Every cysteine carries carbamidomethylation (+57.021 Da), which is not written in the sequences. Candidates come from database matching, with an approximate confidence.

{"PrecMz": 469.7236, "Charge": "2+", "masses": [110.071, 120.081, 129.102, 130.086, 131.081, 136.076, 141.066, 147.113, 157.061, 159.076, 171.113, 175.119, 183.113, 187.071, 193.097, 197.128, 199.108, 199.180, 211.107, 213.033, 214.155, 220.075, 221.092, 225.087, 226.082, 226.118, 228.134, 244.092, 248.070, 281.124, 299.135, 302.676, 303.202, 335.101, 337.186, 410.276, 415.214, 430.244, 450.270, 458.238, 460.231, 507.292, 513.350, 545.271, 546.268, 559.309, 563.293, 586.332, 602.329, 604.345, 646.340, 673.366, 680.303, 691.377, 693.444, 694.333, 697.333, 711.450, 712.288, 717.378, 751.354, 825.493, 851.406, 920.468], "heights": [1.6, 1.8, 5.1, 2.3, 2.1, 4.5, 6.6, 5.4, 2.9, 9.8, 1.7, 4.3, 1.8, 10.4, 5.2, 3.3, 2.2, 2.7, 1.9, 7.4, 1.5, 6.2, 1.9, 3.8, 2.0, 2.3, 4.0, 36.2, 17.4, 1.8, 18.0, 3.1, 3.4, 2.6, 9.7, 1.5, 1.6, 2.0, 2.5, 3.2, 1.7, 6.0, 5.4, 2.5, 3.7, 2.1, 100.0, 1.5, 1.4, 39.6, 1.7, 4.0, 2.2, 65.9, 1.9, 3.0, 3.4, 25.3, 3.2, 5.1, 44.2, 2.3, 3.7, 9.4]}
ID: SCSPGFGVK, almost certain, 99%
PTMs: only the fixed ones
Molecular formula: C40H63N11O13S
Explained intensity: 33%
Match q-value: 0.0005
Taxon: Homo sapiens
Observed mass: 937.433 Da
Order not shown by the fragments: G7-V8
Peak labels:
147.113 y1
303.202 y3
450.270 y4
507.292 y5
604.345 y6
302.676 y6^2
691.377 y7
851.406 y8
248.070 b2
335.101 b3
129.102 y1-H2O
130.086 y1-NH3
673.366 y7-H2O
337.186 y7-H2O^2
220.075 a2
458.238 int. PGFGV
120.081 imm(F)

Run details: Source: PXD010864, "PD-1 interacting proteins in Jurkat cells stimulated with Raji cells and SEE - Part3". Derived from Homo sapiens. Affinity purification-mass spectrometry of Twin-Strep-tagged PD-1 expressed in Jurkat T cells to define the PD-1 interactome after contact with Raji B cells, with or without PD-L1 and the superantigen SEE. Cells were lysed before or 2 and 5 min after contact, with untagged PD-1 Jurkat cells as specificity controls, in three biological replicates. The runs here are peak lists from data-dependent runs used for spectral library building. Experimental condition: strain: Jurkat T cells with Raji B cells; material: cell lysate; extract: Strep-Tactin affinity purification of PD-1 complexes. Digestion: trypsin. Acquisition instrument: Orbitrap Fusion Lumos. The peak lists were processed by MaxQuant, which moves fragments of known charge to their 1+ m/z.